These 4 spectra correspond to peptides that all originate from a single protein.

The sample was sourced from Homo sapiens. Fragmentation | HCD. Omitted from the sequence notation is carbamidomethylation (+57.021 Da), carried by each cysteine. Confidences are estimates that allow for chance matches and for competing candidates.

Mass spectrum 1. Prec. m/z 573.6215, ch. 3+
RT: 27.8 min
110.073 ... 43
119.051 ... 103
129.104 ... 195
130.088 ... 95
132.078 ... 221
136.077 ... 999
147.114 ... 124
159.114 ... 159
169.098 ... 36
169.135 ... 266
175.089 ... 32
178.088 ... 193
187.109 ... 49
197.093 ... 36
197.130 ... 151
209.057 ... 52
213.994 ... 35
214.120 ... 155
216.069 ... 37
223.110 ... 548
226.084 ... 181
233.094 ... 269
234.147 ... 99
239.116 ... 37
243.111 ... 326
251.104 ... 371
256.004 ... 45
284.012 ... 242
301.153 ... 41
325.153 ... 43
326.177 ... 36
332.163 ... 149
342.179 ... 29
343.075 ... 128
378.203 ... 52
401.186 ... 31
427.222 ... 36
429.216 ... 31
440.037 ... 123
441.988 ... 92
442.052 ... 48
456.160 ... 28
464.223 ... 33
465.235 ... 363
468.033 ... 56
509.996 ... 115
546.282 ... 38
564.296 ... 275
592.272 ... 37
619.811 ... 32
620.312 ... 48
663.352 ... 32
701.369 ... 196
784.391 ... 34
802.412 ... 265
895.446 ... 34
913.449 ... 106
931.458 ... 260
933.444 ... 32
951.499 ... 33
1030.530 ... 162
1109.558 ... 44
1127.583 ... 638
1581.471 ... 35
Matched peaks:
147.114 → y1 +K
234.147 → y2 +S
378.203 → y4 +GS
465.235 → y5 +S
701.369 → y7 +HV
802.412 → y8 +T
931.458 → y9 +E
1030.530 → y10 +V
1127.583 → y11 +P
251.104 → b2 +YS
464.223 → b4 +VN
592.272 → b5 +Q
129.104 → y1-H2O
130.088 → y1-NH3
342.179 → y7-H2O(2+)
913.449 → y9-H2O
1109.558 → y11-H2O
619.811 → y12-NH3(2+)
233.094 → b2-H2O
332.163 → b3-H2O
223.110 → a2
159.114 → internal SV-CO
169.098 → internal SV-H2O
169.135 → internal PV-CO
187.109 → internal SV
197.130 → internal PV
214.120 → internal VN
239.116 → internal TH
243.111 → internal NQ
301.153 → internal SVN
326.177 → internal PVE
427.222 → internal PVET
429.216 → internal SVNQ
663.352 → internal PVETHV
110.073 → imm. H
136.077 → imm. Y
620.312 → y12-NH3(2+) M+1
First choice: YSVNQPVETHVSGSSK - confident, 99%

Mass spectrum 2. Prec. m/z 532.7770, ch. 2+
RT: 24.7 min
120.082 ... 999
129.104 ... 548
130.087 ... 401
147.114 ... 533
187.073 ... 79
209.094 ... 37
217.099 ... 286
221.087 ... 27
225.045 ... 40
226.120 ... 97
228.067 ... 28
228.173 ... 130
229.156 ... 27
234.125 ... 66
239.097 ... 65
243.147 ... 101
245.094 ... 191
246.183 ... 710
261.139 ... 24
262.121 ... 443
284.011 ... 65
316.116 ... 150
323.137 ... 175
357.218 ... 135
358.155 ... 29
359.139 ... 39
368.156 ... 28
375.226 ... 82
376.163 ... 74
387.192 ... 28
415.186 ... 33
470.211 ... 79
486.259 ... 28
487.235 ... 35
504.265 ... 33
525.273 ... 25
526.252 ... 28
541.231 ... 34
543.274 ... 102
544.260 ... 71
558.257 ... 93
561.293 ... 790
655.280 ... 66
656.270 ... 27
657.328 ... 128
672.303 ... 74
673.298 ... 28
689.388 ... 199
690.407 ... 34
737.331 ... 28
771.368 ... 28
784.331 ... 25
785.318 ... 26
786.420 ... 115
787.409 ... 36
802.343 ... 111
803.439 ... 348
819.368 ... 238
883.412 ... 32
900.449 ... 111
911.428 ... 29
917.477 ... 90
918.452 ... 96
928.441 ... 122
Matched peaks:
147.114 → y1 +K
246.183 → y2 +V
375.226 → y3 +E
561.293 → y5 +GE
689.388 → y6 +K
803.439 → y7 +N
917.477 → y8 +N
262.121 → b2 +FN
376.163 → b3 +N
504.265 → b4 +K
819.368 → b7 +GEE
129.104 → y1-H2O
130.087 → y1-NH3
228.173 → y2-H2O
229.156 → y2-NH3
357.218 → y3-H2O
486.259 → y4-H2O
900.449 → y8-NH3
245.094 → b2-NH3
358.155 → b3-H2O
359.139 → b3-NH3
487.235 → b4-NH3
543.274 → b5-H2O
544.260 → b5-NH3
673.298 → b6-NH3
802.343 → b7-NH3
234.125 → a2
187.073 → internal GE
243.147 → internal NK
316.116 → internal GEE
415.186 → internal GEEV
120.082 → imm. F
First choice: FNNKGEEVK - confident, 99%

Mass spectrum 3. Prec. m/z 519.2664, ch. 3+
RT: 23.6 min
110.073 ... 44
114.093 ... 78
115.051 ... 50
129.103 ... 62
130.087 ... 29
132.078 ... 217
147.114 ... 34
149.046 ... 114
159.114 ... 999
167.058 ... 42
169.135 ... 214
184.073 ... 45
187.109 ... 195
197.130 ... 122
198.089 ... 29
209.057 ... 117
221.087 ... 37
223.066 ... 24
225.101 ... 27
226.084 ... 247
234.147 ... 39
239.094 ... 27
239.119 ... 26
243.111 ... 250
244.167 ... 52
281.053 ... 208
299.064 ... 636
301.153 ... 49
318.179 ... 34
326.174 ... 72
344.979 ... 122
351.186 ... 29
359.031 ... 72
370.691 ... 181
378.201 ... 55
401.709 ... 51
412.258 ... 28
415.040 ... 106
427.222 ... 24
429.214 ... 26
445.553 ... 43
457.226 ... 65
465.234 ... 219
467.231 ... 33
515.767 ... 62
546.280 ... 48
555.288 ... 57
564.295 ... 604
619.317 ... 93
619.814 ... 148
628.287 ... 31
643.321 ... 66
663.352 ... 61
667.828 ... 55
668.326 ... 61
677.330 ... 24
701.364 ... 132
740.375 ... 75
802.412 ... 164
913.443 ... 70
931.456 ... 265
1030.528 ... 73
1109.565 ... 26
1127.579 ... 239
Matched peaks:
147.114 → y1 +K
234.147 → y2 +S
378.201 → y4 +GS
465.234 → y5 +S
701.364 → y7 +HV
351.186 → y7(2+)
802.412 → y8 +T
401.709 → y8(2+)
931.456 → y9 +E
1030.528 → y10 +V
515.767 → y10(2+)
1127.579 → y11 +P
187.109 → b2 +SV
301.153 → b3 +N
429.214 → b4 +Q
546.280 → b10(2+)
129.103 → y1-H2O
130.087 → y1-NH3
913.443 → y9-H2O
457.226 → y9-H2O(2+)
1109.565 → y11-H2O
555.288 → y11-H2O(2+)
619.317 → y12-H2O(2+)
619.814 → y12-NH3(2+)
159.114 → a2
169.135 → internal PV-CO
197.130 → internal PV
243.111 → internal NQ
326.174 → internal PVE
427.222 → internal PVET
467.231 → internal VETH
663.352 → internal PVETHV
110.073 → imm. H
First choice: SVNQPVETHVSGSSK - confident, 99%

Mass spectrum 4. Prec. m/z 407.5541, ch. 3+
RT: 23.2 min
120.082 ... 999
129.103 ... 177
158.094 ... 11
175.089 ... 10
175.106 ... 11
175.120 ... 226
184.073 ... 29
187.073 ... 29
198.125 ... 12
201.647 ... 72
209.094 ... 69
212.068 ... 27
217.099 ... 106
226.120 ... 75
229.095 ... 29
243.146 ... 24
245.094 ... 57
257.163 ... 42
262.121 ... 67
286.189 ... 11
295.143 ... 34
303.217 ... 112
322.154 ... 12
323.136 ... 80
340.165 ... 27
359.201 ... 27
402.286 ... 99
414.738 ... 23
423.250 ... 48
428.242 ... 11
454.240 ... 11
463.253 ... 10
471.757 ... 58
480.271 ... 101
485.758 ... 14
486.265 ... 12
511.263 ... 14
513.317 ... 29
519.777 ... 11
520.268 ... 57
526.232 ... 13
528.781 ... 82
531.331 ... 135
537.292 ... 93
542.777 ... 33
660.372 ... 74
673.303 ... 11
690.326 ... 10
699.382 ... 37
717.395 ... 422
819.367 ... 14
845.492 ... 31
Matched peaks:
175.120 → y1 +R
303.217 → y2 +K
402.286 → y3 +V
201.647 → y3(2+)
531.331 → y4 +E
660.372 → y5 +E
717.395 → y6 +G
359.201 → y6(2+)
845.492 → y7 +K
423.250 → y7(2+)
480.271 → y8(2+) +N
537.292 → y9(2+) +N
262.121 → b2 +FN
690.326 → b6
819.367 → b7 +E
158.094 → y1-NH3
286.189 → y2-NH3
513.317 → y4-H2O
257.163 → y4-H2O(2+)
699.382 → y6-H2O
414.738 → y7-NH3(2+)
471.757 → y8-NH3(2+)
528.781 → y9-NH3(2+)
245.094 → b2-NH3
673.303 → b6-NH3
187.073 → internal GE
229.095 → internal NN
243.146 → internal NK
120.082 → imm. F
First choice: FNNKGEEVKR - confident, 99%

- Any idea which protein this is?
  Protein OSCP1 (OSCP1, Q8WVF1).

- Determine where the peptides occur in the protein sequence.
  FNNKGEEVK (219-227), FNNKGEEVKR (219-228), YSVNQPVETHVSGSSK (261-276), SVNQPVETHVSGSSK (262-276).

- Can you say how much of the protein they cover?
  The coverage comes to 26 of 389 residues, or 7%.